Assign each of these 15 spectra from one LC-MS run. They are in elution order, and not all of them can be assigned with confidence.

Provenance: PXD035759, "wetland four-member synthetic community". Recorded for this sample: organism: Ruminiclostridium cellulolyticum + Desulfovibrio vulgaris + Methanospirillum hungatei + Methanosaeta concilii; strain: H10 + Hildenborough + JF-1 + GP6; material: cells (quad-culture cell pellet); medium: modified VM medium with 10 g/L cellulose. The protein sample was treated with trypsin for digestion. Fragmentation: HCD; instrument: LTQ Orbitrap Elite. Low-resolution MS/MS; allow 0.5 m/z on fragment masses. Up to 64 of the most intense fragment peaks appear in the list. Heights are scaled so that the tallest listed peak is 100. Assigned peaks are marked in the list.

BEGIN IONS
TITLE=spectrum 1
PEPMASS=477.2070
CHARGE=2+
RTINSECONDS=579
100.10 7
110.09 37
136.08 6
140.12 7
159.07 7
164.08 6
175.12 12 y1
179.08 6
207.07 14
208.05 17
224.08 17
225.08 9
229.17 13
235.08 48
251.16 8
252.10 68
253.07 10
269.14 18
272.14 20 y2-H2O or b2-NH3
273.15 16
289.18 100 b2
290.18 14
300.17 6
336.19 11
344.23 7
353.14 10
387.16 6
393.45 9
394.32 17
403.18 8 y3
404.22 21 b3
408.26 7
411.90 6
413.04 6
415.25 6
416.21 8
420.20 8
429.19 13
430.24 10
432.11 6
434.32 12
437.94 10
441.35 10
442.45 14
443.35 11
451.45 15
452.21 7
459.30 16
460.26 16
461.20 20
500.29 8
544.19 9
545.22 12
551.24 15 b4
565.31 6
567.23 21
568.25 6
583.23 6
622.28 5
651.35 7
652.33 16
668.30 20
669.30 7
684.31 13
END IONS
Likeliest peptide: (+42.01)-M(+15.99)VDM(+15.99)IDR (uncertain)

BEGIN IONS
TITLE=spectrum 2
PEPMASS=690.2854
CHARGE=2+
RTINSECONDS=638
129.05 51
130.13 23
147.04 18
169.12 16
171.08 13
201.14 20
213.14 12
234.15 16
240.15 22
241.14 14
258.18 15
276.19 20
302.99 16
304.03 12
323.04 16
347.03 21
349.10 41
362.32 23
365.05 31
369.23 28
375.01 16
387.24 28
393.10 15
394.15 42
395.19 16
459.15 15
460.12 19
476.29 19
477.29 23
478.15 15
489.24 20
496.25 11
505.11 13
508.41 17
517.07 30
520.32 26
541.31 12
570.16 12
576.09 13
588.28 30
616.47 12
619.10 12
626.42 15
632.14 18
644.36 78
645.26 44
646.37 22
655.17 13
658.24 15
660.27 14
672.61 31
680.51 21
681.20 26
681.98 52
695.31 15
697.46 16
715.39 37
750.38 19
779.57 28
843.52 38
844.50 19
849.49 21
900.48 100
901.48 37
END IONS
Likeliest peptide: no confident match

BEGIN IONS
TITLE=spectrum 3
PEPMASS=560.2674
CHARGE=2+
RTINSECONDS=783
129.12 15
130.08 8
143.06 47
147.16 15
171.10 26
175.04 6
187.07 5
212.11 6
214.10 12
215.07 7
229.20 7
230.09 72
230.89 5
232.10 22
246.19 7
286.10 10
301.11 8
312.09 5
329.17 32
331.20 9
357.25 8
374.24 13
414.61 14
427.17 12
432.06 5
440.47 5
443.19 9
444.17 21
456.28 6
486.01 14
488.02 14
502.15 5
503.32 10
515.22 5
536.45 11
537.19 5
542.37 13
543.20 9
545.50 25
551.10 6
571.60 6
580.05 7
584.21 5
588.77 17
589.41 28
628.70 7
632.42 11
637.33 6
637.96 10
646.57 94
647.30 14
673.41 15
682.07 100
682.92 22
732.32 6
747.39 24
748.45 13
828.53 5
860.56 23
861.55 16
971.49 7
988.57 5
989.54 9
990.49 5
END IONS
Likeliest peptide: unknown

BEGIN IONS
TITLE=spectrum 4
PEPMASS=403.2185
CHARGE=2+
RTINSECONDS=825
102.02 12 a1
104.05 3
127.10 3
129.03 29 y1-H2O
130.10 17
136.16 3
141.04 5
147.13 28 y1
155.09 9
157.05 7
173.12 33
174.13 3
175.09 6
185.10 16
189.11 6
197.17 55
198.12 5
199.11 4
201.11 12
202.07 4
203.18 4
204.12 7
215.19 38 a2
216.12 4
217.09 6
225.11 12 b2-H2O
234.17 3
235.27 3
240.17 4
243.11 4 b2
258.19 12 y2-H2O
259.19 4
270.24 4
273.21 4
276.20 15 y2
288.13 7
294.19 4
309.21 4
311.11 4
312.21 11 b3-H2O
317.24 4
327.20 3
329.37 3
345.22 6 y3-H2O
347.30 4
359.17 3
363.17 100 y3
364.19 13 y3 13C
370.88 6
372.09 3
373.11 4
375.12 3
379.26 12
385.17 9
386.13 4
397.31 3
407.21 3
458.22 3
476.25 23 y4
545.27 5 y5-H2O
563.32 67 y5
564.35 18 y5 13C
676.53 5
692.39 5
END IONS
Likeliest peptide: ELSISEK (secure)
Backbone bonds with an ion: 5 of 6
Protein's organism: Ruminiclostridium cellulolyticum
Residues the ladder does not order: E1-L2

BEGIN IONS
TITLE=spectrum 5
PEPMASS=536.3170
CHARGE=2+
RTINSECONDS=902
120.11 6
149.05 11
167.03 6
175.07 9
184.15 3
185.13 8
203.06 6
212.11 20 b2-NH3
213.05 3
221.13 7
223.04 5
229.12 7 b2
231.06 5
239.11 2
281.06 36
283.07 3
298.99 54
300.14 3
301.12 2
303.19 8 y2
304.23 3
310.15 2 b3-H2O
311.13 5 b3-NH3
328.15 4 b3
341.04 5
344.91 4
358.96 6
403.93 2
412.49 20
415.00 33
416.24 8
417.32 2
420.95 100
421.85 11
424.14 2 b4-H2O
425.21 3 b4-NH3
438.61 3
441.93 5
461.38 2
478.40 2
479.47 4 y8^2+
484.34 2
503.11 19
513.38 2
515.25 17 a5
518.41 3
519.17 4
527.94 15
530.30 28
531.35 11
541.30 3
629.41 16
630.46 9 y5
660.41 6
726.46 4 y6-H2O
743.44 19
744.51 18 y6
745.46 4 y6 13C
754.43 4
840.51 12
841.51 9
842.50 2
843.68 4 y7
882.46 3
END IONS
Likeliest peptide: NNVNTLLRK (probable)
Backbone bonds with an ion: 5 of 8
Protein's organism: Ruminiclostridium cellulolyticum
Residues the ladder does not order: T5-L7, R8-K9

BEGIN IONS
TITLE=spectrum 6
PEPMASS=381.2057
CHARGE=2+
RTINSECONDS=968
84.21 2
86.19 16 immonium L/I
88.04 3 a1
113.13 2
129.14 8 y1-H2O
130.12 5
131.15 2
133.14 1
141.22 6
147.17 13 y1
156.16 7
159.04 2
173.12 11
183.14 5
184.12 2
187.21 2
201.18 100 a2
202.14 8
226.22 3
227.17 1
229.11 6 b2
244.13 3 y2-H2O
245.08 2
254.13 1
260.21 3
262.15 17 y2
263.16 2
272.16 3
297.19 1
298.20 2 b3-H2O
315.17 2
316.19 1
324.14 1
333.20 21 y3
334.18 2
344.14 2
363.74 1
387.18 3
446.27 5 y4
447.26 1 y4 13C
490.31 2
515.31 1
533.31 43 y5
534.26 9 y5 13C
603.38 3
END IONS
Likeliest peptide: DISLADK (secure)
Backbone bonds with an ion: 5 of 6
Protein's organism: Ruminiclostridium cellulolyticum
Residues the ladder does not order: D1-I2

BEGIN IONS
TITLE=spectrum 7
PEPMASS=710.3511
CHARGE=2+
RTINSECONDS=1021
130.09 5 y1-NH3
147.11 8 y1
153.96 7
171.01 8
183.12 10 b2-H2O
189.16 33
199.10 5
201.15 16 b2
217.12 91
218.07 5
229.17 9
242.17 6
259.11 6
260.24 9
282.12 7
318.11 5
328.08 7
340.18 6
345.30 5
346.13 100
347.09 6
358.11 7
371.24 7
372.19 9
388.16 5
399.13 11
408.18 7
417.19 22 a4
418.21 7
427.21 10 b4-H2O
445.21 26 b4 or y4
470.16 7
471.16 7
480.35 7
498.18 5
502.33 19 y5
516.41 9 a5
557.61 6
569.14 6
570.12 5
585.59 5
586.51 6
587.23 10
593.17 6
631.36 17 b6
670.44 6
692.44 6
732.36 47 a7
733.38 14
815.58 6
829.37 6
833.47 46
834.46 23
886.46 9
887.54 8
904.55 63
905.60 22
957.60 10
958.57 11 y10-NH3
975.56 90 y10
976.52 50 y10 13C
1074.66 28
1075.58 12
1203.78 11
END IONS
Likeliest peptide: SIEDVSEGTGQVAK (favoured)

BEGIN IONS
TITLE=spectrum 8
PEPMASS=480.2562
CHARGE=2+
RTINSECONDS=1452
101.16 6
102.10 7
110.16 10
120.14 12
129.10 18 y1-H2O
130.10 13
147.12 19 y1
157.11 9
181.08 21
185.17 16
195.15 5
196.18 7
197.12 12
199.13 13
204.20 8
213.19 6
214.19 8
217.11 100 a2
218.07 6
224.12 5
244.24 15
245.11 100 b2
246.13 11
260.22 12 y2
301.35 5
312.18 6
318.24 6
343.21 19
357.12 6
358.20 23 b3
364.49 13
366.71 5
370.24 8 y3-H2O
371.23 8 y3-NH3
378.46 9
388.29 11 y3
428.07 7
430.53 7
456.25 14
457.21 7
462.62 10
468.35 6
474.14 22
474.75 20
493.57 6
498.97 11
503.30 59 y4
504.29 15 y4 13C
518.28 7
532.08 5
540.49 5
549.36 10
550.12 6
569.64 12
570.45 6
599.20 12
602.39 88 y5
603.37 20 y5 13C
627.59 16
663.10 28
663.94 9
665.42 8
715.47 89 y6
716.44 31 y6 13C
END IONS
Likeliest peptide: DELVDQIK (secure)
Backbone bonds with an ion: 6 of 7
Protein's organism: Ruminiclostridium cellulolyticum
Residues the ladder does not order: D1-E2

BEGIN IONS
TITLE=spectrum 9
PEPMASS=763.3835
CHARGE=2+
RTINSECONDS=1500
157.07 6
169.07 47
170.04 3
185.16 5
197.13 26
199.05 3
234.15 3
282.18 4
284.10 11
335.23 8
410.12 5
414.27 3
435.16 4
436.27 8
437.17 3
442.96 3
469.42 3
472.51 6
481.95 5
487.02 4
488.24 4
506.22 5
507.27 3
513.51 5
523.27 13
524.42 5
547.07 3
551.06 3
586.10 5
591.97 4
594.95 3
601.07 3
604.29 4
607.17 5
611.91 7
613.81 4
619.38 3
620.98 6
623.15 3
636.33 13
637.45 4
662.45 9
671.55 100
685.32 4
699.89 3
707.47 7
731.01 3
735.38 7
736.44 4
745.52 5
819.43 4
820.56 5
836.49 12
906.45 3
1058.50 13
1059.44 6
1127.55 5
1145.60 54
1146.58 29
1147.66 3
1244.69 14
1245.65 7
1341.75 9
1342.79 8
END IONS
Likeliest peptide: unidentified

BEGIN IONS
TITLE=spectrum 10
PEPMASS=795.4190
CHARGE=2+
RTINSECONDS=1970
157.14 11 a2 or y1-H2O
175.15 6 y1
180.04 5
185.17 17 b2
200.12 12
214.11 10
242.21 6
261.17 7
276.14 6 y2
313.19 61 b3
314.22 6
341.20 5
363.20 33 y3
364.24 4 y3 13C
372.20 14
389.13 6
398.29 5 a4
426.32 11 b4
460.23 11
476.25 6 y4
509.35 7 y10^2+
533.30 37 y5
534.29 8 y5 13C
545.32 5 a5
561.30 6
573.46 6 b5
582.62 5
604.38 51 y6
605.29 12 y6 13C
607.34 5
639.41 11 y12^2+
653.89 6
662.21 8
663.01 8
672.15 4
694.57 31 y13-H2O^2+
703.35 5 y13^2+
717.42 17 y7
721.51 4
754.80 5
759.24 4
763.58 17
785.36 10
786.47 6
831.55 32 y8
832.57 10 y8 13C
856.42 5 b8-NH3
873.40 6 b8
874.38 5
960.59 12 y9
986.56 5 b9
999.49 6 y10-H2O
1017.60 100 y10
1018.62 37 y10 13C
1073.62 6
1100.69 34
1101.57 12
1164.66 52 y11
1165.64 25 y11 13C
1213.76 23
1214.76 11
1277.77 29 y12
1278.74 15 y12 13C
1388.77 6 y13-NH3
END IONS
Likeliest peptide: IAQLM(+15.99)GENIAGLSTR (secure)
Backbone bonds with an ion: 13 of 14
Protein's organism: Nitratidesulfovibrio vulgaris
Residues the ladder does not order: I1-A2

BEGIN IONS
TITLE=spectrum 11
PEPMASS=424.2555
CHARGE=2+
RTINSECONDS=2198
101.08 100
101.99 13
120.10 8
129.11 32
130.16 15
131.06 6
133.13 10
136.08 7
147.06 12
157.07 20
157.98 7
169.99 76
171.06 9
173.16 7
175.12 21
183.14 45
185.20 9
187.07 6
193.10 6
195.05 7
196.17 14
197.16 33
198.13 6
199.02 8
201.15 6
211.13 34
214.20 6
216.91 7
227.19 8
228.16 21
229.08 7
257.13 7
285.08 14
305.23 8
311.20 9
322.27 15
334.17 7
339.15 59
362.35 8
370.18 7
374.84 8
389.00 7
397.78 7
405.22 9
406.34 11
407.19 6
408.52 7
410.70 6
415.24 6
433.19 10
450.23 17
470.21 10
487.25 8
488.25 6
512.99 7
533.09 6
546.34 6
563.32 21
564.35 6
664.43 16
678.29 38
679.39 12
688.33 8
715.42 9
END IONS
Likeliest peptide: not identified

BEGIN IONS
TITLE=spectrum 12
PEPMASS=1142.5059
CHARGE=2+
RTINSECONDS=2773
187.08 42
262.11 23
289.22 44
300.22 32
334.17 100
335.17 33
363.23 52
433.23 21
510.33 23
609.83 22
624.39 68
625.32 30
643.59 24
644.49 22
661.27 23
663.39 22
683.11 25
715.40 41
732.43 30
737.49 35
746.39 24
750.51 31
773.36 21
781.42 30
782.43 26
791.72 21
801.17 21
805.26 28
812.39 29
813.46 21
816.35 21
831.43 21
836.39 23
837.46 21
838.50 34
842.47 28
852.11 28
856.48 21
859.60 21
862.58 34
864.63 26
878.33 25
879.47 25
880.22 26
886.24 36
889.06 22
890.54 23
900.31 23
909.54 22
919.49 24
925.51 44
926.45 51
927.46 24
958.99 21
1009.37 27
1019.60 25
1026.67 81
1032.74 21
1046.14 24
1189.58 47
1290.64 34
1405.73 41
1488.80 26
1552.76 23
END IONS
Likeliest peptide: unknown

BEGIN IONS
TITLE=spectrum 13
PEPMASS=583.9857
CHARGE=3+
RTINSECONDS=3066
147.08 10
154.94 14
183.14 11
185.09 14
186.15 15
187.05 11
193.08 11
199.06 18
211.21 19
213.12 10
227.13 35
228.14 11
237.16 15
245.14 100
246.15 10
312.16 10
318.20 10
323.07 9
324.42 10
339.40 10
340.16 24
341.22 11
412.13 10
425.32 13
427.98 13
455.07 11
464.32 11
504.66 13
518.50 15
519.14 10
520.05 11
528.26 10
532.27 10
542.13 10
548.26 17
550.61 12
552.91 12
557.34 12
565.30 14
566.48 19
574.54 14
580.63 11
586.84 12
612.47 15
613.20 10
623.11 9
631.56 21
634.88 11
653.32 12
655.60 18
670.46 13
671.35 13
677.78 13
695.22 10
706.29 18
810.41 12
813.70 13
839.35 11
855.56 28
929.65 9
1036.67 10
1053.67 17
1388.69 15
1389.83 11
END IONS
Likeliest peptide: no reliable match

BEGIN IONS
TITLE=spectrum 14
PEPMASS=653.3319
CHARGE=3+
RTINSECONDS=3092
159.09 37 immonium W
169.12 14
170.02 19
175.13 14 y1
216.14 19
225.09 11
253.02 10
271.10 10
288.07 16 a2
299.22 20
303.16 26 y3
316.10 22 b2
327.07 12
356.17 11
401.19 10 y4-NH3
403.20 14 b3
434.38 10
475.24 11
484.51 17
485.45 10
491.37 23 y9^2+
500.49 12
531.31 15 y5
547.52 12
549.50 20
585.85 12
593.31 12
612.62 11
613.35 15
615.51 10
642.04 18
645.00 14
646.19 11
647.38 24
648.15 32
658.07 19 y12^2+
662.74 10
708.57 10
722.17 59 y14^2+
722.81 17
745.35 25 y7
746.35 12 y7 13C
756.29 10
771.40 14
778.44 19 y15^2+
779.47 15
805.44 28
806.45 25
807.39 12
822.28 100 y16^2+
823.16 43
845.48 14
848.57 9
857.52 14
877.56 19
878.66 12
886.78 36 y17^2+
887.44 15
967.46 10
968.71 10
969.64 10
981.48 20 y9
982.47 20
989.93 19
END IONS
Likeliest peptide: WESLGAGYLHVVDLDGAR (secure)
Backbone bonds with an ion: 10 of 17
Protein's organism: Ruminiclostridium cellulolyticum
Residues the ladder does not order: G5-A6, G7-L9, H10-V11, V12-D13, L14-D15, G16-A17

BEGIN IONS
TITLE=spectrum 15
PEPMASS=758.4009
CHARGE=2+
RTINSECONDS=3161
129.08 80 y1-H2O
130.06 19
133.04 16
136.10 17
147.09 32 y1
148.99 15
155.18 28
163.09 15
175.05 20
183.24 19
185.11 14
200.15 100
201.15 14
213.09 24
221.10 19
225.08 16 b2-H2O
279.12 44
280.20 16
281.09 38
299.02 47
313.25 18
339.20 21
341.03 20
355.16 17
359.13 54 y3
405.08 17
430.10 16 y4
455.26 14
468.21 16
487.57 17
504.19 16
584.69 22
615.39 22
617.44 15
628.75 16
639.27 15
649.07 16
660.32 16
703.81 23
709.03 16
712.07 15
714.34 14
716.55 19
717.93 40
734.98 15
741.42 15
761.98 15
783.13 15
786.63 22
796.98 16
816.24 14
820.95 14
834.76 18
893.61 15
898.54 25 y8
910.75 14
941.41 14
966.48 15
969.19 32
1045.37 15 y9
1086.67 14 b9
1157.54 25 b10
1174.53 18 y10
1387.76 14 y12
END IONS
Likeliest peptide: KNVEFAFHLAPDK (secure)
Backbone bonds with an ion: 7 of 12
Protein's organism: Ruminiclostridium cellulolyticum
Residues the ladder does not order: N2-V3, A6-L9, P11-D12